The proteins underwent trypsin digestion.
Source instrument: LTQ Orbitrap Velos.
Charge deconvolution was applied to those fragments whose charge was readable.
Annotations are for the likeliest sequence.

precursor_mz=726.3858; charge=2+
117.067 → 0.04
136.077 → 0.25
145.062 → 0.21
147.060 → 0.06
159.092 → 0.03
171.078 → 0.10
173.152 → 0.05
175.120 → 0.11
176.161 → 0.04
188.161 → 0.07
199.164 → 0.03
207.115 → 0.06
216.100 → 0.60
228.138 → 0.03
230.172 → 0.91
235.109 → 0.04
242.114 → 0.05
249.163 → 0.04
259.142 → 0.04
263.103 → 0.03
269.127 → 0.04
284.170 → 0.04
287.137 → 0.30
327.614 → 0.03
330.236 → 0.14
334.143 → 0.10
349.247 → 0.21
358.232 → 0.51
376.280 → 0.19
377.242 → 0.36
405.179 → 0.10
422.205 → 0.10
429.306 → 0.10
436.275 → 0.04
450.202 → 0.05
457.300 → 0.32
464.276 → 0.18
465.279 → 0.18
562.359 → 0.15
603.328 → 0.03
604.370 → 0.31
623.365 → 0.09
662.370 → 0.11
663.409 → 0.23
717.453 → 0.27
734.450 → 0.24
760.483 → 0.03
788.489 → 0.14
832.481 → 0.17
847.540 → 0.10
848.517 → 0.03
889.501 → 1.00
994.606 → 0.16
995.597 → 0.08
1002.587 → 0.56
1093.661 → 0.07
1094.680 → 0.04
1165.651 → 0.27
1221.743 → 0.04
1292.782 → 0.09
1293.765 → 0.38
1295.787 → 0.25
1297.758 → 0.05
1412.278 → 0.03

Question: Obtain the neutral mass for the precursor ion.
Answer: The neutral mass is 1450.757 Da, from (m/z − 1.00728) × 2.

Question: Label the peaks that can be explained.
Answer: 117.07: a2; 136.08: Y immonium; 145.06: b2; 175.12: y1; 216.10: b3; 228.14: internal IGG; 259.14: a4; 269.13: b4-H2O; 287.14: b4; 422.21: a5; 450.20: b5; 662.37: y5; 832.48: y7; 889.50: y8; 1002.59: y9; 1165.65: y10

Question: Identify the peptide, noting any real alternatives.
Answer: SGAAYIGGIC[Propionamide]SLLR
Posterior probability: 99%

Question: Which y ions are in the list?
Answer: y1, y5, y7, y8, y9 and y10.

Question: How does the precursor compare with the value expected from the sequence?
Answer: m/z calculated: 726.3874. Resulting error: -2.2 ppm.

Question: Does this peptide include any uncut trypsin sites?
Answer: No missed cleavages.

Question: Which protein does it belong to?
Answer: Disintegrin and metalloproteinase domain-containing protein 22 (Adam22, Q9R1V6), residues 338 to 351.